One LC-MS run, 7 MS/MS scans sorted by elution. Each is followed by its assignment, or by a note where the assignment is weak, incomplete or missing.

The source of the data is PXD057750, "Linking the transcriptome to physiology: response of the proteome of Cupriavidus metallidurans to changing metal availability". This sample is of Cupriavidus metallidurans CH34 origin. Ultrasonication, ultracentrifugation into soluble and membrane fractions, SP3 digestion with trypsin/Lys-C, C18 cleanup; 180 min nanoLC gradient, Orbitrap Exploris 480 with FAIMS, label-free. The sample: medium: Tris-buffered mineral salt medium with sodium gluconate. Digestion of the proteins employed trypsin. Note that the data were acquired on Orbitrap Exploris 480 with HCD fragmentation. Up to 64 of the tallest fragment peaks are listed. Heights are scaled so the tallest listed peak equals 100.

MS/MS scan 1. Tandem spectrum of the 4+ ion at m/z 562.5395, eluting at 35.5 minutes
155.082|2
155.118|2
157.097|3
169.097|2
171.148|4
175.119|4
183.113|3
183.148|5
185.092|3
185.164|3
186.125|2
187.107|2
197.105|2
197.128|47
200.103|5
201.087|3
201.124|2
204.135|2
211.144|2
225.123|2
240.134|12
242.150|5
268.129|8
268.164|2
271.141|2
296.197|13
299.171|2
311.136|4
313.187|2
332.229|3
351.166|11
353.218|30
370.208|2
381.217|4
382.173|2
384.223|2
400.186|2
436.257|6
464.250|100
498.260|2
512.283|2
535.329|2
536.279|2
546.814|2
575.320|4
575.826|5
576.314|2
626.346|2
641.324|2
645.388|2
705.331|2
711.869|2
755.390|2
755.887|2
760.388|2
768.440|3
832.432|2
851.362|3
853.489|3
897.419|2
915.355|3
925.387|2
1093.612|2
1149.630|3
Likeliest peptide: no confident match
Neutral mass: 2246.129 Da

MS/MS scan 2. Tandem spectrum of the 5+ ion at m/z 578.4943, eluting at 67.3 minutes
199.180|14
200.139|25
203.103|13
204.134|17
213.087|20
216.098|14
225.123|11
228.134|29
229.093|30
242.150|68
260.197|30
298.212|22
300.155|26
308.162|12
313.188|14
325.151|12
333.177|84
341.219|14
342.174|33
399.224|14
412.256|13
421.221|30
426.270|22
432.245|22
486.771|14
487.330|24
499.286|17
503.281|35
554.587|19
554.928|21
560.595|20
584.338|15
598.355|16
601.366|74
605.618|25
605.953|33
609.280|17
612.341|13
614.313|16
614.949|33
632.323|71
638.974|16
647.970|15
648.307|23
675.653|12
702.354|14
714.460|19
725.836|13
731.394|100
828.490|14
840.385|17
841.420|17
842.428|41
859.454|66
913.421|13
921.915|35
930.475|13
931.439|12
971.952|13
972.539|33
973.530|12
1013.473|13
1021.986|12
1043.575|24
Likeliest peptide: ETLEFHHDK(+57.02)HHQTYVTNLNNLIK
ID confidence: 0.15
Runners-up: ETLEFHHDKH(+57.02)HQTYVTNLNNLIK (prob. 0.05); ETLEFHHDKHH(+57.02)QTYVTNLNNLIK (prob. 0.05); ETLEFHH(+57.02)DKHHQTYVTNLNNLIK (prob. 0.05)
Neutral mass: 2887.435 Da
Ion assignments for the leading candidate:
199.180|14 ?
200.139|25 ?
203.103|13 a2
204.134|17 ?
213.087|20 b2-H2O
216.098|14 ?
225.123|11 ?
228.134|29 ?
229.093|30 ?
242.150|68 ?
260.197|30 y2
298.212|22 ?
300.155|26 ?
308.162|12 ?
313.188|14 ?
325.151|12 ?
333.177|84 ?
341.219|14 ?
342.174|33 ?
399.224|14 ?
412.256|13 ?
421.221|30 ?
426.270|22 ?
432.245|22 ?
486.771|14 ?
487.330|24 y4
499.286|17 ?
503.281|35 ?
554.587|19 ?
554.928|21 ?
560.595|20 ?
584.338|15 y5-NH3
598.355|16 ?
601.366|74 y5
605.618|25 ?
605.953|33 ?
609.280|17 ?
612.341|13 ?
614.313|16 ?
614.949|33 ?
632.323|71 ?
638.974|16 ?
647.970|15 ?
648.307|23 ?
675.653|12 ?
702.354|14 ?
714.460|19 y6
725.836|13 b11-H2O 2+
731.394|100 ?
828.490|14 y7
840.385|17 b13-H2O 2+
841.420|17 ?
842.428|41 ?
859.454|66 ?
913.421|13 ?
921.915|35 b14-H2O 2+
930.475|13 ?
931.439|12 ?
971.952|13 b15-NH3 2+
972.539|33 ?
973.530|12 ?
1013.473|13 ?
1021.986|12 b16-H2O 2+
1043.575|24 ?

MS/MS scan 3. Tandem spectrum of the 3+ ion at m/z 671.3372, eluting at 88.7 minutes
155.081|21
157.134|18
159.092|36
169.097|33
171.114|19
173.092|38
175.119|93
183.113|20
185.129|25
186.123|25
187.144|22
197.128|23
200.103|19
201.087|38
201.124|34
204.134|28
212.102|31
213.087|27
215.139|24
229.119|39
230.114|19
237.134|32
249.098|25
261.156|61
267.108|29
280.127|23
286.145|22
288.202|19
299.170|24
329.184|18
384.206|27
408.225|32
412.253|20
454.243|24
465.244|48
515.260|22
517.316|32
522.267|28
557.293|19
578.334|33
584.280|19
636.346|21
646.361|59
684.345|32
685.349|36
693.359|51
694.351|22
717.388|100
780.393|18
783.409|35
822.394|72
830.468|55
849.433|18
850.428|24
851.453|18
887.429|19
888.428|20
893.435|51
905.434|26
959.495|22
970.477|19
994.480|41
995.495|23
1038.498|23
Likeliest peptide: EK(+57.02)IEQYGLTAEDLGFGGK
ID confidence: 0.70
Neutral mass: 2010.990 Da
Ion assignments:
155.081|21 ?
157.134|18 ?
159.092|36 ?
169.097|33 ?
171.114|19 ?
173.092|38 ?
175.119|93 ?
183.113|20 ?
185.129|25 ?
186.123|25 y2-H2O
187.144|22 ?
197.128|23 ?
200.103|19 ?
201.087|38 ?
201.124|34 ?
204.134|28 y2
212.102|31 ?
213.087|27 ?
215.139|24 ?
229.119|39 ?
230.114|19 ?
237.134|32 ?
249.098|25 ?
261.156|61 y3
267.108|29 ?
280.127|23 ?
286.145|22 ?
288.202|19 ?
299.170|24 ?
329.184|18 ?
384.206|27 ?
408.225|32 y4
412.253|20 ?
454.243|24 ?
465.244|48 y5
515.260|22 ?
517.316|32 ?
522.267|28 ?
557.293|19 b4
578.334|33 y6
584.280|19 ?
636.346|21 ?
646.361|59 ?
684.345|32 ?
685.349|36 b5
693.359|51 y7
694.351|22 ?
717.388|100 ?
780.393|18 ?
783.409|35 ?
822.394|72 y8
830.468|55 ?
849.433|18 y16 2+
850.428|24 ?
851.453|18 ?
887.429|19 b7-H2O
888.428|20 b7-H2O iso1
893.435|51 y9
905.434|26 b7
959.495|22 ?
970.477|19 ?
994.480|41 y10
995.495|23 ?
1038.498|23 ?

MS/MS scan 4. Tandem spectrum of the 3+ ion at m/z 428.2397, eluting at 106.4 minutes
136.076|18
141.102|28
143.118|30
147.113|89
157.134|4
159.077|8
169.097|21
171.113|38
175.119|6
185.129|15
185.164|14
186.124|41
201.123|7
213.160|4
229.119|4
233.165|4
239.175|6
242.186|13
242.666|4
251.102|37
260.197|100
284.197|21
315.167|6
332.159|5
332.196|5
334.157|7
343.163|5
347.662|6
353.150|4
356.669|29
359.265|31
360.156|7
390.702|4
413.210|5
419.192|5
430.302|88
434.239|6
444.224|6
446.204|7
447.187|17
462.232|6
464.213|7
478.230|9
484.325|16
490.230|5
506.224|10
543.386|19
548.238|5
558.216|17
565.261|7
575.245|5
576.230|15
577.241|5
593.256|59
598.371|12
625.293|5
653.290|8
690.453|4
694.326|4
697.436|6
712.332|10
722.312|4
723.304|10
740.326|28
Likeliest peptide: DYK(+57.02)EFLAVLK
ID confidence: 0.40
Runners-up: (+57.02)-DYKEFLAVLK (prob. 0.30)
Neutral mass: 1281.697 Da
Ion assignments for the leading candidate:
136.076|18 imm. Y
141.102|28 ?
143.118|30 int AV-CO
147.113|89 y1
157.134|4 int LA-CO
159.077|8 ?
169.097|21 ?
171.113|38 int AV
175.119|6 ?
185.129|15 int LA
185.164|14 int VL-CO
186.124|41 ?
201.123|7 ?
213.160|4 int VL
229.119|4 ?
233.165|4 ?
239.175|6 ?
242.186|13 y2-H2O
242.666|4 ?
251.102|37 a2
260.197|100 y2
284.197|21 int LAV
315.167|6 int K(+57.02)E
332.159|5 ?
332.196|5 int FLA
334.157|7 ?
343.163|5 ?
347.662|6 ?
353.150|4 ?
356.669|29 ?
359.265|31 y3
360.156|7 ?
390.702|4 ?
413.210|5 ?
419.192|5 ?
430.302|88 y4
434.239|6 ?
444.224|6 int K(+57.02)EF-H2O
446.204|7 b3-H2O
447.187|17 b3-NH3
462.232|6 int K(+57.02)EF
464.213|7 b3
478.230|9 int YK(+57.02)E
484.325|16 ?
490.230|5 ?
506.224|10 ?
543.386|19 y5
548.238|5 ?
558.216|17 ?
565.261|7 a4
575.245|5 b4-H2O
576.230|15 b4-NH3
577.241|5 ?
593.256|59 b4
598.371|12 ?
625.293|5 int YK(+57.02)EF
653.290|8 ?
690.453|4 y6
694.326|4 ?
697.436|6 ?
712.332|10 a5
722.312|4 b5-H2O
723.304|10 b5-NH3
740.326|28 b5

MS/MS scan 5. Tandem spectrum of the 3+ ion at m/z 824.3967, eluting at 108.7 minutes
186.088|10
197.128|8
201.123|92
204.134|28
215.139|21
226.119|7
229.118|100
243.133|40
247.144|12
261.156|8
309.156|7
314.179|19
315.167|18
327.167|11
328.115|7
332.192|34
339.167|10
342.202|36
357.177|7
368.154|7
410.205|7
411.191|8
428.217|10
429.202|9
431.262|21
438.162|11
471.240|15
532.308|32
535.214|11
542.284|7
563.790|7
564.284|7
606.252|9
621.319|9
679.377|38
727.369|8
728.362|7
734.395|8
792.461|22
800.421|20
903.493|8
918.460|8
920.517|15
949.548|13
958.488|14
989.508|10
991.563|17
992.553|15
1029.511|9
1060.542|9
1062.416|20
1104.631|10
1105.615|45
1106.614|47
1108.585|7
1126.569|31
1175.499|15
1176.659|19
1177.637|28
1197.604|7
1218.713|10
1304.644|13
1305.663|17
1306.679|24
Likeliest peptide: EPNDPAW(+31.99)YGLVAPAGTPDDVINK
ID confidence: 0.40
Neutral mass: 2470.168 Da
Ion assignments:
186.088|10 ?
197.128|8 ?
201.123|92 ?
204.134|28 ?
215.139|21 ?
226.119|7 ?
229.118|100 ?
243.133|40 ?
247.144|12 ?
261.156|8 y2
309.156|7 ?
314.179|19 ?
315.167|18 ?
327.167|11 ?
328.115|7 ?
332.192|34 ?
339.167|10 ?
342.202|36 ?
357.177|7 ?
368.154|7 ?
410.205|7 ?
411.191|8 ?
428.217|10 ?
429.202|9 ?
431.262|21 ?
438.162|11 b4-H2O
471.240|15 y9-NH3 2+
532.308|32 ?
535.214|11 b5-H2O
542.284|7 ?
563.790|7 y11 2+
564.284|7 ?
606.252|9 b6-H2O
621.319|9 ?
679.377|38 ?
727.369|8 ?
728.362|7 ?
734.395|8 ?
792.461|22 ?
800.421|20 y7
903.493|8 ?
918.460|8 ?
920.517|15 ?
949.548|13 ?
958.488|14 y9
989.508|10 ?
991.563|17 ?
992.553|15 ?
1029.511|9 y10
1060.542|9 ?
1062.416|20 b9
1104.631|10 ?
1105.615|45 ?
1106.614|47 ?
1108.585|7 y11-H2O
1126.569|31 y11
1175.499|15 b10
1176.659|19 ?
1177.637|28 ?
1197.604|7 y12
1218.713|10 ?
1304.644|13 ?
1305.663|17 ?
1306.679|24 ?

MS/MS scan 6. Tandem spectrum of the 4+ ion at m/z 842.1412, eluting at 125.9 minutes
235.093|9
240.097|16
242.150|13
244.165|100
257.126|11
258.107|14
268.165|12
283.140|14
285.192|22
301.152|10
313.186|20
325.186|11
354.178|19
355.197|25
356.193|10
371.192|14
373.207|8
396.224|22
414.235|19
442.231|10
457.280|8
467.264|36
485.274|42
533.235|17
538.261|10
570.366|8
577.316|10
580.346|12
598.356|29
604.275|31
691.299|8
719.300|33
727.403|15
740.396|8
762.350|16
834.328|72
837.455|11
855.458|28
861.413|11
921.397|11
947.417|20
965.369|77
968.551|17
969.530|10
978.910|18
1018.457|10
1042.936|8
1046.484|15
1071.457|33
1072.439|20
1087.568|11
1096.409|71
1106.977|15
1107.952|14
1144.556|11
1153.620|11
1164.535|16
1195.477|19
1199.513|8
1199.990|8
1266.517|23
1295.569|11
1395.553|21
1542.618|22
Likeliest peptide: AGALTAIEQINAAGGAN(+0.98)GNKFEAVMMDDAC(+57.02)EPK
ID confidence: 0.98
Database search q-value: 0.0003
Neutral mass: 3364.536 Da
Ion assignments:
235.093|9 ?
240.097|16 int EQ-H2O
242.150|13 int QI
244.165|100 y2
257.126|11 int NAA
258.107|14 int EQ
268.165|12 ?
283.140|14 ?
285.192|22 a4
301.152|10 ?
313.186|20 b4
325.186|11 ?
354.178|19 ?
355.197|25 y3-H2O
356.193|10 int QIN
371.192|14 int IEQ
373.207|8 y3
396.224|22 b5-H2O
414.235|19 b5
442.231|10 int AIEQ
457.280|8 a6
467.264|36 b6-H2O
485.274|42 b6
533.235|17 y4
538.261|10 ?
570.366|8 ?
577.316|10 ?
580.346|12 b7-H2O
598.356|29 b7
604.275|31 y5
691.299|8 ?
719.300|33 y6
727.403|15 b8
740.396|8 ?
762.350|16 ?
834.328|72 y7
837.455|11 b9-H2O
855.458|28 b9
861.413|11 ?
921.397|11 y16 2+
947.417|20 ?
965.369|77 y8
968.551|17 b10
969.530|10 ?
978.910|18 y17 2+
1018.457|10 y29 3+
1042.936|8 y19 2+
1046.484|15 ?
1071.457|33 y20 2+
1072.439|20 ?
1087.568|11 ?
1096.409|71 y9
1106.977|15 y21 2+
1107.952|14 ?
1144.556|11 ?
1153.620|11 b12
1164.535|16 ?
1195.477|19 y10
1199.513|8 y23 2+
1199.990|8 ?
1266.517|23 y11
1295.569|11 ?
1395.553|21 y12
1542.618|22 y13

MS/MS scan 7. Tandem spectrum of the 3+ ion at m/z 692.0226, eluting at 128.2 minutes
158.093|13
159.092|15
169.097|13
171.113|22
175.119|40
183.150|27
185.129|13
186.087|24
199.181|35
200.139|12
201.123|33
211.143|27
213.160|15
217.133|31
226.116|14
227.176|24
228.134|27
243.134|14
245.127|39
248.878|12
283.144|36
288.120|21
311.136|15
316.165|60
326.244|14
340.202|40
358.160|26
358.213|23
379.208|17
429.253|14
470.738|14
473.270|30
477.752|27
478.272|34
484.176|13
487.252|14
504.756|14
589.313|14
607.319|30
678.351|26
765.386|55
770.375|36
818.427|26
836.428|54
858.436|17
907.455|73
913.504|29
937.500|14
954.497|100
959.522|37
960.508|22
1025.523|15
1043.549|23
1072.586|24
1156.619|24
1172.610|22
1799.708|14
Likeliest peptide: LLQDN(+0.98)GQIGAGVAASAEVFGR
ID confidence: 0.80
Neutral mass: 2073.046 Da
Ion assignments:
158.093|13 y1-NH3
159.092|15 ?
169.097|13 ?
171.113|22 ?
175.119|40 y1
183.150|27 ?
185.129|13 ?
186.087|24 int GAG
199.181|35 a2
200.139|12 ?
201.123|33 ?
211.143|27 ?
213.160|15 ?
217.133|31 ?
226.116|14 ?
227.176|24 b2
228.134|27 int AGV
243.134|14 ?
245.127|39 ?
248.878|12 ?
283.144|36 ?
288.120|21 int SAE
311.136|15 ?
316.165|60 ?
326.244|14 ?
340.202|40 ?
358.160|26 ?
358.213|23 ?
379.208|17 y3
429.253|14 ?
470.738|14 ?
473.270|30 ?
477.752|27 ?
478.272|34 y4
484.176|13 ?
487.252|14 ?
504.756|14 ?
589.313|14 y5-H2O
607.319|30 y5
678.351|26 y6
765.386|55 y7
770.375|36 b7
818.427|26 y8-H2O
836.428|54 y8
858.436|17 ?
907.455|73 y9
913.504|29 ?
937.500|14 ?
954.497|100 ?
959.522|37 ?
960.508|22 ?
1025.523|15 ?
1043.549|23 ?
1072.586|24 ?
1156.619|24 ?
1172.610|22 ?
1799.708|14 ?